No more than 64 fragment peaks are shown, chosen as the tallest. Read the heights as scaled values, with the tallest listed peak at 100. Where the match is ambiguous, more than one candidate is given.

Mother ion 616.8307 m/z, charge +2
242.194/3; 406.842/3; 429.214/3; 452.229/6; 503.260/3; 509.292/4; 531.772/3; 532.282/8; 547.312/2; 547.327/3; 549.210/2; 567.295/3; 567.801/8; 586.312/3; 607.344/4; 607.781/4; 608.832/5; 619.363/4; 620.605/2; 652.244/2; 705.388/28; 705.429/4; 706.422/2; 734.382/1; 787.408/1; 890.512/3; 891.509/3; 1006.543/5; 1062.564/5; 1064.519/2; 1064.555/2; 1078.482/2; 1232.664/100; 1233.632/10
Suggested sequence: VAGDGKGTTLTGR
Est. probability: 99%
Other contenders: -
Formula: C50H89N17O19; Intensity explained: 62%; Cleavages seen: 7 of 12; Source protein: DUF2490 domain-containing protein (CCNA_01347, A0A0H3C723); Observed mass: 1231.647 Da
Fragment ions: y10^2 = 503.260, y11^2 = 531.772, y5 = 547.327, y12^2 = 567.295, y7 = 705.388, b9 = 787.408, y9 = 890.512, y11 = 1062.564, precursor = 1232.664

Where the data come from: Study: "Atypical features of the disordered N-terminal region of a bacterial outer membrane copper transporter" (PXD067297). The sample is from Caulobacter vibrioides NA1000. Proteolytic enzyme: trypsin. Data were collected on timsTOF Pro.